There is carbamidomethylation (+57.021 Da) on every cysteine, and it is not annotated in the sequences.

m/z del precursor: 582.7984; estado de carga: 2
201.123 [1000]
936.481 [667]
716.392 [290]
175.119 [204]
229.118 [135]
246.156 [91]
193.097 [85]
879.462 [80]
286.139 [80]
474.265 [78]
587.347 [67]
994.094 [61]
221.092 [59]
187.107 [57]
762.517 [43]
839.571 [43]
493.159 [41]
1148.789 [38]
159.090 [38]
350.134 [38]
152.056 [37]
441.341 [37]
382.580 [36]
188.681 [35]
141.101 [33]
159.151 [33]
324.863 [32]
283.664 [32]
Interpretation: DIGYEIALDR (0.99)
Mods: none; Elemental formula: C51H81N13O18; Calculated mass: 1163.5823 Da; Explained intensity: 80%; Cleavages seen: 6 of 9; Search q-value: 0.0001; Taxon: Caenorhabditis elegans; Order not fixed by the main ion series: D1-I2, A7-D9
Interpreted peaks: y1 at 175.119 | int(GY-28) at 193.097 | a2 at 201.123 | int(GY) at 221.092 | b2 at 229.118 | b3 at 286.139 | int(GYE) at 350.134 | y4 at 474.265 | y5 at 587.347 | y6 at 716.392 | y7 at 879.462 | y8 at 936.481

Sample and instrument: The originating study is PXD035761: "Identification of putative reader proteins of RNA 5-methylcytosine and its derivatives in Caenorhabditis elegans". Sample: Caenorhabditis elegans. Whole-worm lysate pulldown with biotinylated modified RNA baits; TCEP reduction, iodoacetamide alkylation, Lys-C/trypsin digestion, C18 desalting; nano RP-LC (50 cm EASY-Spray C18, 4 h gradient) on Q Exactive, DDA top-15 HCD; MaxQuant, iBAQ. Proteins were digested with trypsin. Data acquired on Q Exactive. The software merged each recognised isotope cluster into one peak at charge 1.